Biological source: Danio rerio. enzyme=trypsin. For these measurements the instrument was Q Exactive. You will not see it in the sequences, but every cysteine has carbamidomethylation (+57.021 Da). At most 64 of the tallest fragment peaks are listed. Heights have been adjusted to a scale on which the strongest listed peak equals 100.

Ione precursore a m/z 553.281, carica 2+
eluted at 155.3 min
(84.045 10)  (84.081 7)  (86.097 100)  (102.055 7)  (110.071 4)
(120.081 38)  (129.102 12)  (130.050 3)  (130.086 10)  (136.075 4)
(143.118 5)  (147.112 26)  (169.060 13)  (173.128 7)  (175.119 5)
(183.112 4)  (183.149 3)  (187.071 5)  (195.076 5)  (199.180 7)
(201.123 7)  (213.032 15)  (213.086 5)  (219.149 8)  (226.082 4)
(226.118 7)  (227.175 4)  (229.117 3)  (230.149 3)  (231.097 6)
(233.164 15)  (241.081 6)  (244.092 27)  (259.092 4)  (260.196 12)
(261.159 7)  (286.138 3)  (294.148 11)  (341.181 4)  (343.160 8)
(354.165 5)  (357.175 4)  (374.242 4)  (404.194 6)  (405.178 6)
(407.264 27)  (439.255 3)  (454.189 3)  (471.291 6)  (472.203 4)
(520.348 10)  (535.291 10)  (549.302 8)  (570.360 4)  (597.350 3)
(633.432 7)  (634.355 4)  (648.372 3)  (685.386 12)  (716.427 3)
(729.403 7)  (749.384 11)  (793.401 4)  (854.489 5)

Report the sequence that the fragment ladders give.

The precursor, m/z 553.281 with charge state 2+, has neutral mass 1104.547 Da.

y series from the C-terminal end, starting value H2O + H+ (19.018):
y1 147.112: +128.094 = K
y2 294.148: +147.036 = M(+15.99)
y4 535.291: +241.143 = possibly L/I + Q
y5 634.355: +99.064 = V
y6 749.384: +115.029 = D
End of the y ladder to MH+: 356.17 = a gap that this step does not resolve

b series, read from the N-terminus, starting from a proton (1.007):
b1 130.050: +129.043 = a gap consistent with E
b2 187.071: +57.021 = G
b3 244.092: +57.021 = G
b4 357.175: +113.083 = L/I
b5 472.203: +115.028 = D

Sequence with mass gaps: [129.043]GGLDV[241.143]M[+15.9949]K. I and L are not distinguished.

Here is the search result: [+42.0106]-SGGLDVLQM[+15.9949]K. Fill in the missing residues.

Gap 129.043 -> [+42.0106]-S (129.043)
Gap 241.143 -> LQ (241.143)
Total: 1104.549 Da calculated, 1104.547 Da from the precursor.

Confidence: 0.99
What each peak is: {"84.05": "imm(Q-NH3)", "84.08": "imm(K-NH3)", "86.10": "imm(L/I)", "102.06": "a1", "129.10": "y1-H2O", "130.05": "b1", "130.09": "y1-NH3", "147.11": "y1", "169.06": "b2-H2O", "187.07": "b2", "201.12": "int LD-CO", "226.08": "b3-H2O", "229.12": "int LD", "230.15": "y2-CH4SO", "244.09": "b3", "286.14": "int GLD", "294.15": "y2", "343.16": "int GGLD", "357.18": "b4", "404.19": "y3-H2O", "405.18": "y3-NH3", "454.19": "b5-H2O", "471.29": "y4-CH4SO", "472.20": "b5", "535.29": "y4", "570.36": "y5-CH4SO", "634.36": "y5", "685.39": "y6-CH4SO", "749.38": "y6"}